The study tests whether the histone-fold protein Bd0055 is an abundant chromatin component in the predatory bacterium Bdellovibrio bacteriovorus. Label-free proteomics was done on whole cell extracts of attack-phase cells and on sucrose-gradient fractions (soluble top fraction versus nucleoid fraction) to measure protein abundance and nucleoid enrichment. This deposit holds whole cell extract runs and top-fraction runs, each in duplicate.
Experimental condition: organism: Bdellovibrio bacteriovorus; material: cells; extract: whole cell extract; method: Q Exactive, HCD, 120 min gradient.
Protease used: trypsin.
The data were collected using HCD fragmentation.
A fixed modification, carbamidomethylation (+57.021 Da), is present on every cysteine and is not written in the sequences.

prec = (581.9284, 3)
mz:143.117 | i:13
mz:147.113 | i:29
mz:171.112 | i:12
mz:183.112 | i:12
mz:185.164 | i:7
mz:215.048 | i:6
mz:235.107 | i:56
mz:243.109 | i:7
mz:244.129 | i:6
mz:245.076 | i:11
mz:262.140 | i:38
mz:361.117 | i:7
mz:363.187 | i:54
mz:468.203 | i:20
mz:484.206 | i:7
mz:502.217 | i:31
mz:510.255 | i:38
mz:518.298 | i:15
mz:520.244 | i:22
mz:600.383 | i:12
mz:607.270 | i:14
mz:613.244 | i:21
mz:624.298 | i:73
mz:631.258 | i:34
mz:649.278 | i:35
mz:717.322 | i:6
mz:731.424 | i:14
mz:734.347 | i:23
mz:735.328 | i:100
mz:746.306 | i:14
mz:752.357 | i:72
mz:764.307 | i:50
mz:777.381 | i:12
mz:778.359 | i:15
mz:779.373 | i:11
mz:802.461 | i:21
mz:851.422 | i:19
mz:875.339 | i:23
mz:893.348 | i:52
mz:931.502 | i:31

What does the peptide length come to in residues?
Length: 14 residues.

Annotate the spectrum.
y1: 147.113
y2: 262.140
y3: 363.187
y4: 510.255
y5: 624.298
y6: 752.357
y7: 851.422
b4: 520.244
b5: 649.278
b6: 764.307
b7: 893.348
y2-18: 244.129
y5-17: 607.270
y6-18: 734.347
y6-17: 735.328
b6-18: 746.306
b7-18: 875.339
a2: 235.107
QN internal: 243.109
ED internal: 245.076
KEED internal: 502.217

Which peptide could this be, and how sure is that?
DFKEEDEVQNFTDK
Conf.: high, 99%

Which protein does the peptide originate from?
Chaperone protein HtpG (htpG, P61184, Bdellovibrio bacteriovorus), residues 179 to 192.

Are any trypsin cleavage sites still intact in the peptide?
Cleavage did not occur after K3; the total is 1.

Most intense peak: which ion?
The signal at m/z 735.328 is annotated y6-17: the last 6 residues (QNFTDK), charge 1+ after loss of ammonia.

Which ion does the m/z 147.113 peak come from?
At m/z 147.113 the ion is y1, which denotes the last residue (K), charge 1+.